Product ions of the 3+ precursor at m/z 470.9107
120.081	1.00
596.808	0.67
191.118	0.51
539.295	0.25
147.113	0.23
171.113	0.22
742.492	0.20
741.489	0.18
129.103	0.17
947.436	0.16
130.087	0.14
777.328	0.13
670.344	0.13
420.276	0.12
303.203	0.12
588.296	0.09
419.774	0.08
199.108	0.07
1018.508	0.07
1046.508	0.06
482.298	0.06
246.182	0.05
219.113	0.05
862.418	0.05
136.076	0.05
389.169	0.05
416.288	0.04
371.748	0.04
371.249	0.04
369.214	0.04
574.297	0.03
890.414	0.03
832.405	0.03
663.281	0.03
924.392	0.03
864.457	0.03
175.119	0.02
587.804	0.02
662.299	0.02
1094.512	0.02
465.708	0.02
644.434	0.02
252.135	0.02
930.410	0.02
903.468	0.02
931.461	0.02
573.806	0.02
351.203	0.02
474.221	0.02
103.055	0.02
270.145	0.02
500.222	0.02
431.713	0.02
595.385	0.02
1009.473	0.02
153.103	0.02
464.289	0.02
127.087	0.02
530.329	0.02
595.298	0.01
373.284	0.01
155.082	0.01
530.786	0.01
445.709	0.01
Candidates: {"AFDGRGNYNIGVK": 0.99}
Mods: none
Elemental formula: C62H95N19O19
Precursor mass error: +3.6 ppm
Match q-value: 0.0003
Precursor neutral mass: 1409.710 Da
Fragment assignments:
- 120.081: immonium F
- 129.103: y(1)-H2O+
- 130.087: y(1)-NH3+
- 136.076: immonium Y
- 147.113: y(1)+
- 171.113: int(IG)
- 191.118: a(2)+
- 219.113: b(2)+
- 246.182: y(2)+
- 303.203: y(3)+
- 416.288: y(4)+
- 530.329: y(5)+
- 530.786: y(10)-NH3++
- 539.295: y(10)++
- 587.804: y(11)-H2O++
- 588.296: y(11)-NH3++
- 596.808: y(11)++
- 670.344: y(12)++
- 864.457: y(8)+

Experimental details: The biological source of the sample is Burkholderia sp. H5.7(2011). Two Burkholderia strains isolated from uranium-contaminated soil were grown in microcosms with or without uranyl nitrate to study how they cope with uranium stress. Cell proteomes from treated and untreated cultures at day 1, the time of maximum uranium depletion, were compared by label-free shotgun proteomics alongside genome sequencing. Recorded for this sample: strain: SRS-46; genome: SAMN08567954; material: cells; treatment: untreated (no uranium); dose: 0 µM uranium; time: 1 day; medium: 4 M medium with 0.04% yeast extract. Proteins were cut into peptides with trypsin. Instrument for these spectra: Q Exactive.